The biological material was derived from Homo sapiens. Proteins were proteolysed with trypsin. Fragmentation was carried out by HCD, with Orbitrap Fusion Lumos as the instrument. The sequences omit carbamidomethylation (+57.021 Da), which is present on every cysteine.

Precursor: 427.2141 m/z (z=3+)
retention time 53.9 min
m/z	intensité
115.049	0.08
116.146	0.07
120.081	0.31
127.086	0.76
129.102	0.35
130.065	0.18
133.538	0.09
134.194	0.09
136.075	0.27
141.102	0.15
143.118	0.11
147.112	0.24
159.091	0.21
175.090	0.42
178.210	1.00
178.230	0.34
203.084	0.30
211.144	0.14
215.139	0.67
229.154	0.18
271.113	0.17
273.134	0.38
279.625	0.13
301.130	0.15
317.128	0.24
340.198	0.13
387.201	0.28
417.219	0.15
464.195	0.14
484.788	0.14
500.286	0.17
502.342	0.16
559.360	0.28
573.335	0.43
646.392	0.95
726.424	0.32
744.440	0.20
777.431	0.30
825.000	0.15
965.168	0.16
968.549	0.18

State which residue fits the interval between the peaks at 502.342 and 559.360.
Gap: 57.018 | Match: glycine (G) | Residue mass: 57.021

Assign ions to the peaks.
129.102 → y1-H2O
147.112 → y1
159.091 → imm(W)
175.090 → a2
203.084 → b2
317.128 → b3
387.201 → internal-SGK(gg)
500.286 → internal-SGK(gg)I
502.342 → y3
559.360 → y4
646.392 → y5
777.431 → y6

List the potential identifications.
AMNWMSGK(gg)IK, 98%

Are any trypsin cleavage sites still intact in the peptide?
No missed sites.

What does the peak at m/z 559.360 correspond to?
It is y4 at m/z 559.360: the last 4 residues (GKIK), charge 1+.